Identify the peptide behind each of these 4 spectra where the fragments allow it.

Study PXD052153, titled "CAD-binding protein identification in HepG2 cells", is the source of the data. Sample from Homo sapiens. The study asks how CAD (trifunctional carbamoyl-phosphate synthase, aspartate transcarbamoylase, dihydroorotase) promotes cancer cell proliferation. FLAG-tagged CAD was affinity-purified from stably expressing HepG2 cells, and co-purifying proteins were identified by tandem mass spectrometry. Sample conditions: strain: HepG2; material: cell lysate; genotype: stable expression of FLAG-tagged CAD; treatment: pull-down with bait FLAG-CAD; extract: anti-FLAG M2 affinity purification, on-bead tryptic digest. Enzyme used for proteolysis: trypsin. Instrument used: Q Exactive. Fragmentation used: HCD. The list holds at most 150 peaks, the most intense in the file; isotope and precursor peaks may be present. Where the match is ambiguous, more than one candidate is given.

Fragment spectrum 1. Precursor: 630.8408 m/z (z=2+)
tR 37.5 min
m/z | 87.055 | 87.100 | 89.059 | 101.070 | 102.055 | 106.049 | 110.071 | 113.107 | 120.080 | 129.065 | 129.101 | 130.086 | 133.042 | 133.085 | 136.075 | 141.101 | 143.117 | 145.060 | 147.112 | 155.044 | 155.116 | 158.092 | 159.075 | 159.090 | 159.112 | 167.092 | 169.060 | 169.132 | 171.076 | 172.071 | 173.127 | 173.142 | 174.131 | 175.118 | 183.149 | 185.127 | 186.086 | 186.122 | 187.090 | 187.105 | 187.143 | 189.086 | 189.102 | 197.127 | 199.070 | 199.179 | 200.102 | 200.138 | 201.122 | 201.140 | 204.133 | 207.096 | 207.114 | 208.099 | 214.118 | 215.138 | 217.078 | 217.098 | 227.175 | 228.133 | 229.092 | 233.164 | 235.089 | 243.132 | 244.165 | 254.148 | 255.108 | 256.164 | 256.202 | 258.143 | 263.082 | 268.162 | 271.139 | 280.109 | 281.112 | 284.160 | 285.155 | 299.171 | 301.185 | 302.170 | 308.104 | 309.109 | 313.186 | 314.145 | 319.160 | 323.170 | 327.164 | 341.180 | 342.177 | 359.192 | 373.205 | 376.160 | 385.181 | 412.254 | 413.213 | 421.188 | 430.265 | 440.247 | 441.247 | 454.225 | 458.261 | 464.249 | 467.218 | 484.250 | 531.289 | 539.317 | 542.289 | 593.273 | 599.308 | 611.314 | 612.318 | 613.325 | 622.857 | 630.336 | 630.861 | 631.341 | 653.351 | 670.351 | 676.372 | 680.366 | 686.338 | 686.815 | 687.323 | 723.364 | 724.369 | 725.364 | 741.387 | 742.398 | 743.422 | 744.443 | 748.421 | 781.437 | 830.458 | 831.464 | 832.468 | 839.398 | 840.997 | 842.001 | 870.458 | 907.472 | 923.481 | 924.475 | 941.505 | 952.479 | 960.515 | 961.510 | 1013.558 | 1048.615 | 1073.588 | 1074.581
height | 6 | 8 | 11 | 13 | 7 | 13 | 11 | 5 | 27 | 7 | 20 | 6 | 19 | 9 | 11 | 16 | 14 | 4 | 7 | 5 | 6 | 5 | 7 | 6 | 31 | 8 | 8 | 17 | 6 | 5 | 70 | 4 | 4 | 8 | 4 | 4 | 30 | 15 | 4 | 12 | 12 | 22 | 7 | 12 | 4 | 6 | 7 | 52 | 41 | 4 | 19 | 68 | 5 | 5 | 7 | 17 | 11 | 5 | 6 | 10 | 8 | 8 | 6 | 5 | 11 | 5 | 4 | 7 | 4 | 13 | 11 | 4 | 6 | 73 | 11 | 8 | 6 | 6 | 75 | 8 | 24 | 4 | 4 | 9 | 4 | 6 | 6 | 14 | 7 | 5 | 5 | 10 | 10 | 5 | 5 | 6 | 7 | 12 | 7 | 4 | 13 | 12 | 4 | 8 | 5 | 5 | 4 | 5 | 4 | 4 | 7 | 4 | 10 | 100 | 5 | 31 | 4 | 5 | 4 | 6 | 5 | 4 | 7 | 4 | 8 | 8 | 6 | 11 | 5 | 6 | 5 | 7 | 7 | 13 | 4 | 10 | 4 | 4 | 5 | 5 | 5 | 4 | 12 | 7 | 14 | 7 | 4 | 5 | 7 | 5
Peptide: SLTGVVNAQALTS
Match confidence: secure, 99%
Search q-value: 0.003
Matched peaks: y1 +S at 106.05, y2 +T at 207.10, b2 +SL at 201.12, b3 +T at 302.17, b4 +G at 359.19, b5 +V at 458.26, b8 +VNA at 742.40, b9 +Q at 870.46, b10 +A at 941.51, y2-H2O at 189.09, y4-H2O at 373.21, y7-H2O at 686.34, y7-NH3 at 687.32, b3-H2O at 284.16, b4-H2O at 341.18, b5-H2O at 440.25, b6-H2O at 539.32, b7-H2O at 653.35, b10-H2O at 923.48, a2 at 173.13, a5 at 430.27, internal GVV at 256.16, internal TGV at 258.14, internal AQA at 271.14, internal VNA at 285.16, internal VVN at 313.19, internal NAQ at 314.15, internal NAQA at 385.18, internal VNAQ at 413.21, imm N at 87.06, imm Q at 101.07, a2 13C at 174.13, y2 13C at 208.10, b5-H2O 13C at 441.25

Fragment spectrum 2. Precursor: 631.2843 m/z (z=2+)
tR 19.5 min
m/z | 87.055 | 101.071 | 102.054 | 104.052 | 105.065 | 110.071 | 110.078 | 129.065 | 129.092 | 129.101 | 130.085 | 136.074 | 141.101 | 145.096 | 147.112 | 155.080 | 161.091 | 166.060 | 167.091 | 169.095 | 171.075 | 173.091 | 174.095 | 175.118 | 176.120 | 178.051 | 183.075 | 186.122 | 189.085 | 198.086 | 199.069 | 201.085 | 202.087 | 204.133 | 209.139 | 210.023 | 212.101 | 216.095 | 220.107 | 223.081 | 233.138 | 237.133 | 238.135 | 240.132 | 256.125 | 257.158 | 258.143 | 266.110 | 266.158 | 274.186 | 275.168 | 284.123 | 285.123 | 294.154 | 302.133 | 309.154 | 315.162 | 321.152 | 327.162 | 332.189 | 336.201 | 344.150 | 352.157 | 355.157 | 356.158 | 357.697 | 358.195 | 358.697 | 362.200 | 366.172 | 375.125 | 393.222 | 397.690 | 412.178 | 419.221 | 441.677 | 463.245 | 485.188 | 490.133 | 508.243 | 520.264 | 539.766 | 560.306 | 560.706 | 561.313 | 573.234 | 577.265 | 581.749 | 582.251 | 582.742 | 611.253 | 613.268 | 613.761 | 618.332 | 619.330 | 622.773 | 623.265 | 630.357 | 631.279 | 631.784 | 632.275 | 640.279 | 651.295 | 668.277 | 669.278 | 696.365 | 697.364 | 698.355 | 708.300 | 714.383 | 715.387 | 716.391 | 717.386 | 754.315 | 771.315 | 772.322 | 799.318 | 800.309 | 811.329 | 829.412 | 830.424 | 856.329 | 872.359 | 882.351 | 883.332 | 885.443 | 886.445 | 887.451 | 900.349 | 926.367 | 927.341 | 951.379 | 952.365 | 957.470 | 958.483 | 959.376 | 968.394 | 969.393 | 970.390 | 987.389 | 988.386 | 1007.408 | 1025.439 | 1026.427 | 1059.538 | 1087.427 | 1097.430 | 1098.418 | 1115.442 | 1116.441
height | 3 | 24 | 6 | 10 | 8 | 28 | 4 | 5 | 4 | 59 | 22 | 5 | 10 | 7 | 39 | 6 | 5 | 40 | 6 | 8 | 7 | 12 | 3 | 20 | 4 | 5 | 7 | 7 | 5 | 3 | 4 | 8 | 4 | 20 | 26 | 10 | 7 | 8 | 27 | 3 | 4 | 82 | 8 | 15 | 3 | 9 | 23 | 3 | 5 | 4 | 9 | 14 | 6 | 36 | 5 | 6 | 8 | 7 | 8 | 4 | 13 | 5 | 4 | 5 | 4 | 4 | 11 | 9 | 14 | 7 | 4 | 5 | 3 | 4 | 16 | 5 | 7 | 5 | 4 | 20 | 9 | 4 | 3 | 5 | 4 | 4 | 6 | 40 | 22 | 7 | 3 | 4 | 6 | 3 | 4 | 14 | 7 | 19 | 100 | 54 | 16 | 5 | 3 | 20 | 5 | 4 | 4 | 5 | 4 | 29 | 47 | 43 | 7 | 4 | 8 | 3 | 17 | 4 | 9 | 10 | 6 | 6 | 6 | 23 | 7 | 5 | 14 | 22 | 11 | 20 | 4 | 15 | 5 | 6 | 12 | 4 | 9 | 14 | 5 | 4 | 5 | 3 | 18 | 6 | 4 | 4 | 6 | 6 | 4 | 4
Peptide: VHVD(+57.02)C(+57.02)MTSQK
Match confidence: favoured, 75%
Also possible: another sequence or form (outside chance, 25%)
Matched peaks: y1 +K at 147.11, y2 +Q at 275.17, y3 +S at 362.20, y4 +T at 463.25, y6 +C(+57.02)M at 754.32, y7 +D(+57.02) at 926.37, y8 +V at 1025.44, y9²⁺ +H at 581.75, b2 +VH at 237.13, b3 +V at 336.20, b4 +D(+57.02) at 508.24, b5 +C(+57.02) at 668.28, b6 +M at 799.32, b8 +TS at 987.39, b9 +Q at 1115.44, y1-H2O at 129.10, y1-NH3 at 130.09, y2-H2O at 257.16, y2-NH3 at 258.14, y5-NH3 at 577.27, y8-H2O at 1007.41, y9-NH3²⁺ at 573.23, b7-H2O at 882.35, b7-H2O²⁺ at 441.68, b8-H2O at 969.39, b9-H2O at 1097.43, b9-NH3 at 1098.42, a2 at 209.14, a5 at 640.28, p-NH3²⁺ at 622.77, p²⁺ at 631.28, imm Q at 101.07, imm M at 104.05, imm H at 110.07, b2 13C at 238.14, y9²⁺ 13C at 582.25, p²⁺ 13C at 631.78, b5 13C at 669.28, b8-H2O 13C at 970.39, b9 13C at 1116.44

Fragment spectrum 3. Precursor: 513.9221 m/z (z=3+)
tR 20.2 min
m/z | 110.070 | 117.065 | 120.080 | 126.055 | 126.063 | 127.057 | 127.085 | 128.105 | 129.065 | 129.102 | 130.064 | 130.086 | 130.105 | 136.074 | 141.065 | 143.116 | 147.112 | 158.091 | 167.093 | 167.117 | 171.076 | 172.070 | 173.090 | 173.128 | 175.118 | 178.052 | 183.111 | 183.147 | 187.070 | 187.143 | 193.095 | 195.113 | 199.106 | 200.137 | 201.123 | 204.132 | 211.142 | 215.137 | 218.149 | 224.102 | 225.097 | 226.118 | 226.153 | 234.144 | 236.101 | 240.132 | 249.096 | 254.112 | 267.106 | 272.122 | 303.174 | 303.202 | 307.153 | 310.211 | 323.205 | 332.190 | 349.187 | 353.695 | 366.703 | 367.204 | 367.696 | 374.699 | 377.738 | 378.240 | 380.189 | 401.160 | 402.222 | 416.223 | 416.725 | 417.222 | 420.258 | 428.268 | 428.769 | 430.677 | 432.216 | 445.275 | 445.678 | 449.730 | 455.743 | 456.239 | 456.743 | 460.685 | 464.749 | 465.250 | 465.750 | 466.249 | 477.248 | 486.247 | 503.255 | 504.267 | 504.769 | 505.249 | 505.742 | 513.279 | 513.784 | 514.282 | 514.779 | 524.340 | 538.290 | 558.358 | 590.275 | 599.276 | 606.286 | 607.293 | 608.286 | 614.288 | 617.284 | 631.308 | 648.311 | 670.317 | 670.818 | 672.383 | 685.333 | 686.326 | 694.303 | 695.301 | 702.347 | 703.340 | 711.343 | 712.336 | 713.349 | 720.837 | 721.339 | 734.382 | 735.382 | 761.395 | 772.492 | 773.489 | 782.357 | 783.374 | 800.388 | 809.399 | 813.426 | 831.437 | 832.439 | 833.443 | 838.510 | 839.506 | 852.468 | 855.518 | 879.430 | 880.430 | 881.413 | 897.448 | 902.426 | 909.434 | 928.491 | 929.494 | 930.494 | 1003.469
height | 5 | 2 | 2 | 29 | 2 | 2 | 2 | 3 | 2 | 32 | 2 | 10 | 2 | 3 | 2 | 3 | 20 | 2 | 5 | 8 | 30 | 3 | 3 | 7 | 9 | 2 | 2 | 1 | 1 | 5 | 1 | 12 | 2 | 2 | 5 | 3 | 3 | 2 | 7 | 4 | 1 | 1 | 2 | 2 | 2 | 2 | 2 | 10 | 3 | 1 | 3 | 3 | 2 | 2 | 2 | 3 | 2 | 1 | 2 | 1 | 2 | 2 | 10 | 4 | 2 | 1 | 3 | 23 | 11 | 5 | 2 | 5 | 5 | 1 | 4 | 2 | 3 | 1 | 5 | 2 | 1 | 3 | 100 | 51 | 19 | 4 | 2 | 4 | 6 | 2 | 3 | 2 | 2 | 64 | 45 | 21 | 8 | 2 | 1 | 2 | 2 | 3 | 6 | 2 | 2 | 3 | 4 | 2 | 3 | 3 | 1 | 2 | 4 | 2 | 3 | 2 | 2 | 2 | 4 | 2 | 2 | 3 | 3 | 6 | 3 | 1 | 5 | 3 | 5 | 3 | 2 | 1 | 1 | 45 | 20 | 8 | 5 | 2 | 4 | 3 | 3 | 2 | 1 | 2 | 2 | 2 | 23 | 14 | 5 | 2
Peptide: VTAAH(+57.02)TAEAQAEAGR
Match confidence: uncertain, 40%
Also possible: another sequence or form (uncertain, 60%)
Matched peaks: y1 +R at 175.12, y3 +AG at 303.17, y4 +E at 432.22, y5 +A at 503.26, y6 +Q at 631.31, y7 +A at 702.35, y9 +AE at 902.43, y10 +T at 1003.47, y11²⁺ +H(+57.02) at 599.28, y13²⁺ +AA at 670.32, y14²⁺ +T at 720.84, b2 +VT at 201.12, b9 at 909.43, y1-NH3 at 158.09, y6-NH3 at 614.29, y6-H2O²⁺ at 307.15, y11-H2O²⁺ at 590.28, y14-NH3²⁺ at 712.34, b2-H2O at 183.11, a2 at 173.13, imm H at 110.07, y13²⁺ 13C at 670.82, y14²⁺ 13C at 721.34

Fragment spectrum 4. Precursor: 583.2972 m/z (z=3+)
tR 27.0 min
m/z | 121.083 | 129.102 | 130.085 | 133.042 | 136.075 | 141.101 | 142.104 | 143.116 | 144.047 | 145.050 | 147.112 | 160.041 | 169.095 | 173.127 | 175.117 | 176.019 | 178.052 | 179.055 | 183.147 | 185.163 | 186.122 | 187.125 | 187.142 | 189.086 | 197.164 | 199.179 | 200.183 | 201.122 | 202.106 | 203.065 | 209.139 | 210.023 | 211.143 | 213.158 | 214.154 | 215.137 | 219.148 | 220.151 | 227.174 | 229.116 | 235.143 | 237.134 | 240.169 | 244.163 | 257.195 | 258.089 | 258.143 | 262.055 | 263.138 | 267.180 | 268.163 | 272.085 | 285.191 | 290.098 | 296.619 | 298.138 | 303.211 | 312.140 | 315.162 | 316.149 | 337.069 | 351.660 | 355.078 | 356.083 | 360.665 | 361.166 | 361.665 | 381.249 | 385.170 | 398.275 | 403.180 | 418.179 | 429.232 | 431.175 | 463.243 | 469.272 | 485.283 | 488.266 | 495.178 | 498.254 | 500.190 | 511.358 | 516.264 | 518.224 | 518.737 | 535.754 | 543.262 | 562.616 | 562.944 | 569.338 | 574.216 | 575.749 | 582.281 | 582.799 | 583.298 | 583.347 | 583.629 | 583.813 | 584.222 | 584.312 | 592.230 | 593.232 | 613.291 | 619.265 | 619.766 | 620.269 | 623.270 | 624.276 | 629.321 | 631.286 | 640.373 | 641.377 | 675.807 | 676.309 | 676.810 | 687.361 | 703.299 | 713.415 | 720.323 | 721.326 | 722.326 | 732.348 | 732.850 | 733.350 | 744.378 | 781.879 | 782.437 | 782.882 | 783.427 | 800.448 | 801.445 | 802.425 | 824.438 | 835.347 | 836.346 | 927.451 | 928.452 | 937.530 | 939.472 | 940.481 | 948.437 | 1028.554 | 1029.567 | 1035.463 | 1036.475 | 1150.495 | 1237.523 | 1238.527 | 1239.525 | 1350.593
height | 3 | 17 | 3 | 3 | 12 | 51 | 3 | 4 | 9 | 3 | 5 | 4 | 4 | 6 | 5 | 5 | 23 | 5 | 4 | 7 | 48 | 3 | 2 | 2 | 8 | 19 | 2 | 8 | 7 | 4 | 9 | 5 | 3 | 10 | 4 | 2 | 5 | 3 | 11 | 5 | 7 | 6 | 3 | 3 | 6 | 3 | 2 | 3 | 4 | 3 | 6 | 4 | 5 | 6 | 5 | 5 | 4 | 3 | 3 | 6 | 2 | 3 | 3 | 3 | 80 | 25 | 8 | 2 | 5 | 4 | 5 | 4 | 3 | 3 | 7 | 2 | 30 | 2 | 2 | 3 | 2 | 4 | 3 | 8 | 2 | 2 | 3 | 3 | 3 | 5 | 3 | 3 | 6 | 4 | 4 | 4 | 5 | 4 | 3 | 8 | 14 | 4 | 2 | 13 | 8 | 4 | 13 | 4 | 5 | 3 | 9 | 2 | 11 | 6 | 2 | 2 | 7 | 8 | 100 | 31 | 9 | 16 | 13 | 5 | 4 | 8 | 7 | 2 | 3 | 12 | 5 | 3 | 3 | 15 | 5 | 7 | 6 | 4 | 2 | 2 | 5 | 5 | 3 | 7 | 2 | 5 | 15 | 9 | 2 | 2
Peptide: (+57.02)-KVLISDSLDPC(+57.02)C(+57.02)RK
Match confidence: favoured, 75%
Also possible: K(+57.02)VLISDSLDPC(+57.02)C(+57.02)RK (outside chance, 15%)
Same sequence; the site is what is uncertain.
Matched peaks for the leading candidate: y1 +K at 147.11, y2 +R at 303.21, y3 +C(+57.02) at 463.24, y4 +C(+57.02) at 623.27, y4²⁺ at 312.14, y5 +P at 720.32, y5²⁺ at 360.67, y6 +D at 835.35, y6²⁺ at 418.18, y7 +L at 948.44, y8 +S at 1035.46, y9 +D at 1150.50, y9²⁺ at 575.75, y10 +S at 1237.52, y10²⁺ at 619.27, y11 +I at 1350.59, y11²⁺ at 675.81, y12²⁺ +L at 732.35, y13²⁺ +V at 781.88, b1 +(+57.02)-K at 186.12, b2 +V at 285.19, b3 +L at 398.28, b4 +I at 511.36, b6 +SD at 713.42, b7 +S at 800.45, b9 +LD at 1028.55, y1-H2O at 129.10, y1-NH3 at 130.09, y5-NH3 at 703.30, b2-H2O at 267.18, b2-NH3 at 268.16, b3-NH3 at 381.25, b7-H2O at 782.44, b7-NH3 at 783.43, a2 at 257.20, p³⁺ at 583.30, internal IS-CO at 173.13, internal VL-CO at 185.16, internal LI-CO at 199.18, internal IS at 201.12, internal SD at 203.07, internal VL at 213.16, internal LI at 227.17, internal LD at 229.12, internal PC(+57.02) at 258.09, internal SDS-H2O at 272.09, internal SDS at 290.10, internal ISD-H2O at 298.14, internal ISD at 316.15, internal ISDS at 403.18, internal LISD at 429.23, internal DSLD at 431.18, internal PC(+57.02)C(+57.02)R at 574.22, imm C(cam) at 133.04, b1 13C at 187.13, internal LI-CO 13C at 200.18, y5²⁺ 13C at 361.17, y5²⁺ 13C2 at 361.67, p³⁺ 13C at 583.63, y10²⁺ 13C at 619.77, y10²⁺ 13C2 at 620.27, y4 13C at 624.28, y11²⁺ 13C at 676.31, y11²⁺ 13C2 at 676.81, y5 13C at 721.33, y5 13C2 at 722.33, y12²⁺ 13C at 732.85, y12²⁺ 13C2 at 733.35, b7 13C at 801.45, y6 13C at 836.35, y8 13C at 1036.48, y10 13C at 1238.53, y10 13C2 at 1239.53